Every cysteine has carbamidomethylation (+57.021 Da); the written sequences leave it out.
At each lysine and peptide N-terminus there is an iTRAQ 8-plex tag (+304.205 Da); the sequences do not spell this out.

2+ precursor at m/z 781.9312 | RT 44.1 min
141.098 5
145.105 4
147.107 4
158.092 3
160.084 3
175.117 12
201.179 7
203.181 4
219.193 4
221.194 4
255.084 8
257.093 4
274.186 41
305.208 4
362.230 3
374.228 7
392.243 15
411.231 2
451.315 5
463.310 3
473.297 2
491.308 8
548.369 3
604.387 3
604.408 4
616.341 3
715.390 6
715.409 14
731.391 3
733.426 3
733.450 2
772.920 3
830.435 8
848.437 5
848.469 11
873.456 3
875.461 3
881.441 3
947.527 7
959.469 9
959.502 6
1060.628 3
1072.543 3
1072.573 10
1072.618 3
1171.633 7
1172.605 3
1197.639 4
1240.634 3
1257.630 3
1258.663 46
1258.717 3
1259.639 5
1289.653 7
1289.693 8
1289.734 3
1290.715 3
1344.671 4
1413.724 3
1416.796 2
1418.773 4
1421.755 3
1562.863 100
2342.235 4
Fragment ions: y1 +R 175.117 | y2 +V 274.186 | y5 +IND 616.341 | y6 +V 715.409 | y7 +D 830.435 | y8 +E 959.469 | y9 +I 1072.573 | y10 +V 1171.633 | b1 +S 392.243 | b2 +V 491.308 | b3 +I 604.387 | b4 +E 733.450 | b5 +D 848.469 | b6 +V 947.527 | b7 +I 1060.628 | b9 +ND 1289.693 | y1-NH3 158.092 | b2-H2O 473.297 | a2 463.310 | precursor-H2O++ 772.920 | precursor 1562.863
Hits: {"SVIEDVINDVR": "high, 99%"}
Modified residues: only the fixed ones | Monoisotopic mass: 1561.8618 Da | Explained intensity: 56% | Backbone bonds with an ion: 9 of 10 | From protein: Transcription initiation factor IIA subunit 1 (Gtf2a1, Q99PM3) | Observed mass: 1561.848 Da

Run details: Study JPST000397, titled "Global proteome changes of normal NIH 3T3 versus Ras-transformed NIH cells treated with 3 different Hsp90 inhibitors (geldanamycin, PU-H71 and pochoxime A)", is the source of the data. The biological source of the sample is Mus musculus. Sample conditions: material: cultured fibroblast cells; time: 24 h treatment; medium: DMEM with 10% fetal bovine serum; mixed in run: normal NIH-3T3 and Ras-transformed NIH-3T3 cells treated with vehicle (DMSO), geldanamycin, PU-H71 or pochoxime A. For digestion, trypsin was used. Source instrument: TripleTOF 5600.